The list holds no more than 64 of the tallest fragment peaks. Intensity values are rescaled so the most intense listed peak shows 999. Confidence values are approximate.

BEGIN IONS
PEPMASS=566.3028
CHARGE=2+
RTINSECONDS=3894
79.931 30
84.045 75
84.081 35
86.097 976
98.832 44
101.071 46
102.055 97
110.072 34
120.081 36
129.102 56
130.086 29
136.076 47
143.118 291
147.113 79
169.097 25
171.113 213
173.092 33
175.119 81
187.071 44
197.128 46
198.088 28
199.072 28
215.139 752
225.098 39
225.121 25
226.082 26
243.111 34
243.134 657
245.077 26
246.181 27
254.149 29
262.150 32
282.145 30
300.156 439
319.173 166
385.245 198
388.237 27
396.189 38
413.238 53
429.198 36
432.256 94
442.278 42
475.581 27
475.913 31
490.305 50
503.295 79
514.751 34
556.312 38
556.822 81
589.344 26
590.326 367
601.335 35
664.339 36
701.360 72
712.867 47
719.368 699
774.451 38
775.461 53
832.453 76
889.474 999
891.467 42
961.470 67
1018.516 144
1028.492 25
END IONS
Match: LEGIESALGSR - confident
Mods: none
Molecular formula: C47H82N14O18
Mass error: -1.9 ppm
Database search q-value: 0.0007
From protein: MICOS complex subunit MIC60 (WBGene00099172, A0A8R1U8J0)
Residues: 606-616
Organism: Pristionchus pacificus
Observed mass: 1130.591 Da
Residues the ladder does not order: none
Assignments: 889.47 = y9; 86.10 = imm. L/I; 215.14 = a2; 719.37 = y7; 243.13 = b2; 300.16 = b3; 590.33 = y6; 143.12 = int. GI-CO; 171.11 = int. GI; 385.25 = a4; 319.17 = y3; 1018.52 = y10; 102.06 = imm. E; 432.26 = y4; 175.12 = y1; 503.30 = y5; 832.45 = y8; 84.05 = imm. E-H2O; 701.36 = y7-H2O; 413.24 = b4; 187.07 = int. EG; 429.20 = int. EGIE; 262.15 = y2; 282.15 = b3-H2O; 225.12 = b2-H2O

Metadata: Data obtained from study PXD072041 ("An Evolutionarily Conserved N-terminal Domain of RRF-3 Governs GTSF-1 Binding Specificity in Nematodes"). The study's record names Caenorhabditis briggsae and Pristionchus pacificus. Recorded for this sample: material: whole animals (gravid adults); genotype: wild type; treatment: IgG control (rabbit IgG); time: adult; extract: immunoprecipitation. Digest: trypsin. Spectra were recorded on Q Exactive Plus using HCD fragmentation.